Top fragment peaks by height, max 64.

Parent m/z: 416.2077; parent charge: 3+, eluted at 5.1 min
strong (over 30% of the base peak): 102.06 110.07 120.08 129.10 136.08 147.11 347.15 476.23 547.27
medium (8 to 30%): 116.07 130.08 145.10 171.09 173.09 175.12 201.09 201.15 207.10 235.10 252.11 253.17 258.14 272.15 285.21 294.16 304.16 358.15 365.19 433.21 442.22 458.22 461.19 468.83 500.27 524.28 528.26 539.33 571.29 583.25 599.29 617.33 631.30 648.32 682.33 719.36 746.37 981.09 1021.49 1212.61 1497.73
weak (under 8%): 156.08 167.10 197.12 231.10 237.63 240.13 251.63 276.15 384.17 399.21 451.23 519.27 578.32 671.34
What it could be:
1. YGHVAATAEAEK [99%]
Modifications: none
Formula: C54H83N15O19
Mass error: +1.8 ppm
Matched intensity: 41%
Bond coverage: 7 of 11
Peptide ends: one end was not made by the enzyme
Order not fixed by the main ion series: Y1-H3, V4-A5, E9-A10
What each peak is: 102.06 -> immonium E, 110.07 -> immonium H, 136.08 -> immonium Y, 147.11 -> y1, 276.15 -> y2, 294.16 -> GHV internal, 358.15 -> b3, 365.19 -> GHVA internal, 458.22 -> y4-H2O, 476.23 -> y4, 528.26 -> b5, 547.27 -> y5, 599.29 -> b6, 631.30 -> y6-NH3, 648.32 -> y6, 682.33 -> b7-H2O, 719.36 -> y7

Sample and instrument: Digested with trypsin.